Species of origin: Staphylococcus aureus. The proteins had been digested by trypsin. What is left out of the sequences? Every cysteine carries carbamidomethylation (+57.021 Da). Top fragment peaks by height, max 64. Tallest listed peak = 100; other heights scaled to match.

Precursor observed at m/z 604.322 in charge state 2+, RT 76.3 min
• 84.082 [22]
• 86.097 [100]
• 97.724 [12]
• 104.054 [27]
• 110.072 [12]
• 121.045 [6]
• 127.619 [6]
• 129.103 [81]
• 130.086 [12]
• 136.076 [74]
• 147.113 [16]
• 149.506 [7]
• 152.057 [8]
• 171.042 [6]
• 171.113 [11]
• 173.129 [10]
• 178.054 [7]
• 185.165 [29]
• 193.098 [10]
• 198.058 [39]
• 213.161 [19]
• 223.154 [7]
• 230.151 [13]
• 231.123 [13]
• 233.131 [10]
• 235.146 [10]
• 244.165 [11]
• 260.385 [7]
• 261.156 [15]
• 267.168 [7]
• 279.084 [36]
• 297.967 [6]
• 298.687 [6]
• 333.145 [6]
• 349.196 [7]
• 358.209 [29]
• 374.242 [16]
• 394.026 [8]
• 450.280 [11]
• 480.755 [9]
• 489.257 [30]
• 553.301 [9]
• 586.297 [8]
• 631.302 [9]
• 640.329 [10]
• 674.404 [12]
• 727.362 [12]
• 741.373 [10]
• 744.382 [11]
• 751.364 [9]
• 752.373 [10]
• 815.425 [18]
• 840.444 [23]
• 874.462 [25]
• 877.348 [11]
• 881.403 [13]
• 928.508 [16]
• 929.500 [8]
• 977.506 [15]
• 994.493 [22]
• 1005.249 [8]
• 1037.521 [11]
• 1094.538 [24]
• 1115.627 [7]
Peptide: IGYGDNTIINK (prob. 99%)
Monoisotopic mass: 1206.6245 Da
Cleavages seen: 6 of 10
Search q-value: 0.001
Measured neutral mass: 1206.629 Da
Order not fixed by the main ion series: G4-I8
Assigned peaks:
imm(K-NH3): 84.082
imm(L/I): 86.097
y1-H2O: 129.103
y1-NH3: 130.086
imm(Y): 136.076
y1: 147.113
b2: 171.113
y2: 261.156
y3: 374.242
y8: 874.462
y9: 1037.521
y10: 1094.538
Apparently also in the isolation window: M(+15.99)MIALDGTPNK (2+, m/z 603.80): b2 279.084, y3 358.209, y6 631.302, y8 815.425, y9 928.508